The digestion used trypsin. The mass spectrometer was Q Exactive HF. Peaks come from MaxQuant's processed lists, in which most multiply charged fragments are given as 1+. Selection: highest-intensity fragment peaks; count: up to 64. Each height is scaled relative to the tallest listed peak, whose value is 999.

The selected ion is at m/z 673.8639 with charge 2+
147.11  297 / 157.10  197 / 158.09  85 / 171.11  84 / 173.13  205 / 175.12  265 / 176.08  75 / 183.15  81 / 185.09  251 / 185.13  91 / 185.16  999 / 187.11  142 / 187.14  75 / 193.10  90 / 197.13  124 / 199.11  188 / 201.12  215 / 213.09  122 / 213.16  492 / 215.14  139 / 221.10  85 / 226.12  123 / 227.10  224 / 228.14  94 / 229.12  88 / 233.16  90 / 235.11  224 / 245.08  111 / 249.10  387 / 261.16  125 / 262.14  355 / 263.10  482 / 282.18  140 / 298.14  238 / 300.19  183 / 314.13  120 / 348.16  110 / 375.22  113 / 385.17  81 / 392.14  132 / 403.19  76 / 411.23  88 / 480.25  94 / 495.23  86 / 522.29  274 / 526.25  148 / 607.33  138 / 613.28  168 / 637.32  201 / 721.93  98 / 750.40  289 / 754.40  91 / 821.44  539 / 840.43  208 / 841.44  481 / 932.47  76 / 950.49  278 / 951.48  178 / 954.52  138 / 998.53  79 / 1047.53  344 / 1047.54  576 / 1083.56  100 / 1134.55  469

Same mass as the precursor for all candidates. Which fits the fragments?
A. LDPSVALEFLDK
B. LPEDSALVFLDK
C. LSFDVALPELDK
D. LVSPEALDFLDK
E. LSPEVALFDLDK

D

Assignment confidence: near certain, 99%
Assignments: {"147.11": "y1", "157.10": "int SP-CO", "185.09": "int SP", "185.13": "int AL", "185.16": "a2", "187.11": "int VS", "199.11": "int PE-CO", "201.12": "int LD-CO", "213.16": "b2", "227.10": "int PE", "229.12": "int LD", "233.16": "int FL-CO", "235.11": "int DF-CO", "261.16": "int FL", "262.14": "y2", "263.10": "int DF", "282.18": "b3-H2O", "298.14": "int PEA", "300.19": "b3", "314.13": "int SPE", "375.22": "y3", "385.17": "int SPEA", "411.23": "y7^2+", "522.29": "y4", "526.25": "int PEALD", "637.32": "y5", "750.40": "y6", "821.44": "y7", "932.47": "y8-H2O", "950.49": "y8", "1047.54": "y9", "1134.55": "y10"}